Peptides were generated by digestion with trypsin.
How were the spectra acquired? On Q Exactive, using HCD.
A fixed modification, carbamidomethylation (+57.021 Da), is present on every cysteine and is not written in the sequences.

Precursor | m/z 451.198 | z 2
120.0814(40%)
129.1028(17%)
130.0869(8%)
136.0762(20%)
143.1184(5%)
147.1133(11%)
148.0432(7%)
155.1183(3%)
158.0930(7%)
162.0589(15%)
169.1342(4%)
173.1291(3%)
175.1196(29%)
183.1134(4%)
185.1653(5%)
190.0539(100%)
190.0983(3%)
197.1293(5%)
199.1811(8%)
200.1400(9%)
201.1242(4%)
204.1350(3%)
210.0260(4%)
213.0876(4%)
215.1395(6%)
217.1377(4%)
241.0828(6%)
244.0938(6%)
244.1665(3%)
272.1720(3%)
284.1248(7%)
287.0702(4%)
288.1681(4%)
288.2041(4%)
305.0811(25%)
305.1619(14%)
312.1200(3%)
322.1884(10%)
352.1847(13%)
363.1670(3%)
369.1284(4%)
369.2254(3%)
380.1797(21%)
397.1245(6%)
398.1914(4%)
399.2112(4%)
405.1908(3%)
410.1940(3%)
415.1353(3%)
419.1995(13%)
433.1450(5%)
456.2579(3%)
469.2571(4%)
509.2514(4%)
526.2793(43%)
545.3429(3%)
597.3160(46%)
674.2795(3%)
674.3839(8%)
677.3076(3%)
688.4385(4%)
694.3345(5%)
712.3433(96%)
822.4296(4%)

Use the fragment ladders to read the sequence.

With a charge of 2+, the precursor at m/z 451.198 amounts to 900.381 Da as a neutral molecule.

Here is the y series, read from the C-terminus and starting from water plus a proton (19.018):
y1 175.1196: +156.1018 = R
y2 322.1884: +147.0688 = F
y3 469.2571: +147.0687 = F
y4 526.2793: +57.0222 = G
y5 597.3160: +71.0367 = A
y6 712.3433: +115.0273 = D
Final y -> MH+: 189.05 = M(+15.99) with the terminal +42.01

From the N-terminus, the b series, with one proton (1.007) as its origin:
b1 190.0539: +189.0466 = M(+15.99) with the terminal +42.01
b2 305.0811: +115.0272 = D
b? 433.1450: +128.0639 = a gap (could be Q, or A + G, in either order)
What is left from the last b ion to MH+ less water: 450.23 = an unresolved gap

Spectrum assigned to (+42.01)-M(+15.99)DAGFFR (calc. 900.380 Da).

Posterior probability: 99%
Ion assignments: b1 (190.0539), y6 (712.3433), y5 (597.3160), y4 (526.2793), Imm-F (120.0814), y1 (175.1196), b2 (305.0811), a1 (162.0589), y2-NH3 (305.1619), precursor-CH4SO++ (419.1995), y2 (322.1884), y1-NH3 (158.0930), DAG internal (244.0938), b2-CH4SO (241.0828), b4 (433.1450), y6-H2O (694.3345), y4-NH3 (509.2514), y3 (469.2571), b2-H2O (287.0702), b3-CH4SO (312.1200)